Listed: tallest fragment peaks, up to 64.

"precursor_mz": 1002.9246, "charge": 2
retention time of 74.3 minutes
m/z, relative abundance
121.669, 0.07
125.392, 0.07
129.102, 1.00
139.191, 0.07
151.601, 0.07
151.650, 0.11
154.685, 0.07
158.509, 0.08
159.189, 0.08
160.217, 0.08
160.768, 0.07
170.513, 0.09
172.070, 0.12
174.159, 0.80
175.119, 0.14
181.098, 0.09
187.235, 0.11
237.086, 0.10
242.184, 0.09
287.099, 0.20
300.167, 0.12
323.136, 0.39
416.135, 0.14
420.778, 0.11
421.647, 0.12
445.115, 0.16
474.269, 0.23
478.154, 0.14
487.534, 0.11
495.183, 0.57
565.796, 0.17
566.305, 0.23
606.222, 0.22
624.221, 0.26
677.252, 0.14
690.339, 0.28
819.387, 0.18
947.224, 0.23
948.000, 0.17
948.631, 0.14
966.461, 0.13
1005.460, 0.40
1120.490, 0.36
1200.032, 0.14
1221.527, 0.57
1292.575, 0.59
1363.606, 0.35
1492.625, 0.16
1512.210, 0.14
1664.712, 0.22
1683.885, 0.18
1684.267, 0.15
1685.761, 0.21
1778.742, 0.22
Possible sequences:
* EPNGDEAATDWESEGLER (99%)
Modifications: none
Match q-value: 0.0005
From protein: Uncharacterized protein C6orf47 (C6orf47, O95873)
Residues: 264-281
Protein's organism: Homo sapiens
Neutral mass: 2003.835 Da
Order taken from the database: E1-P2, G4-E6, S13-E14, G15-E17
Fragment ions: 1292.575 (y11), 495.183 (b5-H2O), 1221.527 (y10), 1005.460 (y8), 323.136 (b3-H2O), 1120.490 (y9), 1363.606 (y12), 690.339 (y6), 624.221 (b6-H2O), 474.269 (y4), 1664.712 (y15), 1778.742 (y16), 287.099 (internal-NGD), 819.387 (y7), 175.119 (y1), 172.070 (internal-NG)

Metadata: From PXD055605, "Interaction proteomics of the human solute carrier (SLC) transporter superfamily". Organism: Homo sapiens. The sample: strain: HEK 293 Jump In T-REx; material: cells; genotype: overexpression of strep-HA-tagged SLC15A3; treatment: doxycycline induction; dose: 1 µg/mL doxycycline; time: 24 h induction; medium: high-glucose DMEM with 10% FBS; extract: StrepTactin affinity purification. Digestion protease: trypsin. MS2 spectra: HCD, acquired on Q Exactive.